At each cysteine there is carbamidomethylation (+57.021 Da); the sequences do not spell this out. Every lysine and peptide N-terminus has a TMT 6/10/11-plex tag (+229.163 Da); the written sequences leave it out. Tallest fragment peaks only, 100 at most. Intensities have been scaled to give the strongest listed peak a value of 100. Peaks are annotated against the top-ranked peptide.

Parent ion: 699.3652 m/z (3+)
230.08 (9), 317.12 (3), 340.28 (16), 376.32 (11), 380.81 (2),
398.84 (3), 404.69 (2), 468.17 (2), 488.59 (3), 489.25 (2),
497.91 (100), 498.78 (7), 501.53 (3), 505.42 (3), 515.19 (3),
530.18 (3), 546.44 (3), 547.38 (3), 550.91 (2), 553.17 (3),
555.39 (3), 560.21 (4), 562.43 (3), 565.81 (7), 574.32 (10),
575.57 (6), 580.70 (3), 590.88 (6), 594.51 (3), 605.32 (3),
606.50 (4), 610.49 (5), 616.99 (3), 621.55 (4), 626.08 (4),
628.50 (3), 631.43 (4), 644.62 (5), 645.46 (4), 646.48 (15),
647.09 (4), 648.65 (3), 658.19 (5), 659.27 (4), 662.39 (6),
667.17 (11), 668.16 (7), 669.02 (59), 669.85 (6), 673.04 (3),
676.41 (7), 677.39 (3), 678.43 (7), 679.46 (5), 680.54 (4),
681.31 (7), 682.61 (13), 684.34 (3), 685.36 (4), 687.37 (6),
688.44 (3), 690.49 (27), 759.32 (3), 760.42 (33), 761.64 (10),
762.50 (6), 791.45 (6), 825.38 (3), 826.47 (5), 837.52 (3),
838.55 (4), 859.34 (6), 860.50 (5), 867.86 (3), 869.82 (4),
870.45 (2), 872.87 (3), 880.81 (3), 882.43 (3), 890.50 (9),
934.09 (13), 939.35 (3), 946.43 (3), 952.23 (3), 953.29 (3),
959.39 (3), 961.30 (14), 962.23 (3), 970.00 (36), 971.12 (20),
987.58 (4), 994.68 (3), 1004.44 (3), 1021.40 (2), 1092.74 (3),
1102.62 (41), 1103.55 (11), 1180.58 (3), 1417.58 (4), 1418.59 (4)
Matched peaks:
317.12: b1
340.28: y3(2+)
376.32: y1
497.91: y5(2+)
555.39: y6(2+)
574.32: b3
669.02: y8(2+)
760.42: b5
826.47: y11(2+)
859.34: b6
890.50: y12(2+)
987.58: b7
994.68: y5
1102.62: b8
1103.55: b8 M+1
1417.58: b10
1418.59: b10 M+1
Proposed sequence: SQEADVQDWEFRK
Assignment confidence: 99%
Other candidates: nothing close
Error: -0.1 ppm
Matched intensity: 42%
Bonds covered: 9 of 12
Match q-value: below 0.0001
Protein match: 182 kDa tankyrase-1-binding protein (TNKS1BP1, Q9C0C2)
Location: 836-848
Stretches of unproven order: A4-D5, W9-E10, F11-R12

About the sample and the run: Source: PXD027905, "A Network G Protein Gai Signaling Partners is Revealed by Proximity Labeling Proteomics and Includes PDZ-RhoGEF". The sample material stems from Homo sapiens. Reduction with DTT, chloroacetamide alkylation, trypsin digestion, C18 desalting, TMT10plex labeling, pooled, high-pH reversed-phase fractionation into 8 fractions; nano-LC C18 50 cm, Orbitrap Fusion, multinotch SPS-MS3 quantitation. Peptides were generated by digestion with trypsin. Instrument and fragmentation method: Orbitrap Fusion, CID. Fragments were measured at unit resolution, so match them within 0.5 m/z.